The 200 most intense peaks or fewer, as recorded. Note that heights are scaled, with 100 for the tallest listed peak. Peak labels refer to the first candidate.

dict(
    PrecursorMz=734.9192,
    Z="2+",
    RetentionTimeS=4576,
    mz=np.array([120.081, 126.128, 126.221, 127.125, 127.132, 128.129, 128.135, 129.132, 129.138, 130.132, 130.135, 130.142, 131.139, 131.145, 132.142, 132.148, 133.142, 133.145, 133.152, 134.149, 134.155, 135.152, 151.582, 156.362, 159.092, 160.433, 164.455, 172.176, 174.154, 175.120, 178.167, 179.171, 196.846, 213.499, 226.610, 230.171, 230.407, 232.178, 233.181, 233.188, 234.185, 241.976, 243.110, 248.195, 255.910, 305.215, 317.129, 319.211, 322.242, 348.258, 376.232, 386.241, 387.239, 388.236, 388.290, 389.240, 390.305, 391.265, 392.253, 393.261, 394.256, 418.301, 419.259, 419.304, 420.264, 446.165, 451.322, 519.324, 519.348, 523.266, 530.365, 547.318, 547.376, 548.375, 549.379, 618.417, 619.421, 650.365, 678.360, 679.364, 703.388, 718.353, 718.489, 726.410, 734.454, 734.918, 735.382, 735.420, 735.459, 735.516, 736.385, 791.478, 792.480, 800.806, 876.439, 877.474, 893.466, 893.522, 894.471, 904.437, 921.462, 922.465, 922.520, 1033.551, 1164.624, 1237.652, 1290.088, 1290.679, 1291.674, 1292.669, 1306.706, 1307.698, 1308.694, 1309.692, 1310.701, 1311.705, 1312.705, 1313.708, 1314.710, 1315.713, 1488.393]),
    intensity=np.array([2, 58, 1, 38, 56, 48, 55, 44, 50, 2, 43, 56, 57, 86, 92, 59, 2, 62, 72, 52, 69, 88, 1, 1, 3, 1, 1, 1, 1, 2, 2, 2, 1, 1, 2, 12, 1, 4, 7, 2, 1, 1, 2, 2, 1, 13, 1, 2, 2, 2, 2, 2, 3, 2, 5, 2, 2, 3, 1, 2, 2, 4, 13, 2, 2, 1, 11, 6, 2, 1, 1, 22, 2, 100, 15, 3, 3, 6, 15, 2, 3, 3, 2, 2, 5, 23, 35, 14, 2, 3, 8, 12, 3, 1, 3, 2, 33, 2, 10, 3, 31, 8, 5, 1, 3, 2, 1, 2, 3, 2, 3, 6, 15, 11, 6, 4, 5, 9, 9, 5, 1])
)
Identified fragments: 451.322: y1, 548.375: y2, 791.478: y4, 922.520: y5, 419.259: b1, 547.318: b2, 678.360: b3, 921.462: b5, 530.365: y2-H2O, 1033.551: y6-NH3, 718.353: b4-NH3, 904.437: b5-NH3, 391.265: a1, 519.324: a2, 650.365: a3, 893.466: a5, 726.410: precursor-NH3++, 734.918: precursor++, 317.129: int QMG, 159.092: W immonium, 305.215: tag ion, 126.128: reporter ion, 127.125: reporter ion, 127.132: reporter ion, 128.129: reporter ion, 128.135: reporter ion, 129.132: reporter ion, 129.138: reporter ion, 130.132: reporter ion, 130.135: reporter ion, 130.142: reporter ion, 131.139: reporter ion, 131.145: reporter ion, 132.142: reporter ion, 132.148: reporter ion, 133.142: reporter ion, 133.145: reporter ion, 133.152: reporter ion, 134.149: reporter ion, 134.155: reporter ion, 135.152: reporter ion, 420.264: b1 iso1, 549.379: y2 iso1, 679.364: b3 iso1, 735.420: precursor++ iso1, 792.480: y4 iso1, 894.471: a5 iso1, 922.465: b5 iso1
Proposed peptide: (+304.21)-NQMGWPK(+304.21), probability 85%; something unlisted, probability 15%
Modifications: a TMTpro tag on the N-terminus and a TMTpro tag on K7 | Formula: C54[13C]14H107N13[15N]4O16S | Theoretical neutral mass: 1467.8154 Da | Precursor error: +5.8 ppm | Bond coverage: 5 of 6 | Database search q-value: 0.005 | Protein: Guanine nucleotide-binding protein-like 3-like protein (Gnl3l, Q6PGG6) | Protein positions: 490-496 | Neutral mass: 1467.824 Da | Residues whose order the peaks leave open: G4-W5

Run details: This sample is of Mus musculus origin. Sample details: run type: fraction series; material: cerebellum; fraction: 20. The digest was prepared with trypsin. Spectra from Orbitrap Exploris 480, fragmentation method HCD.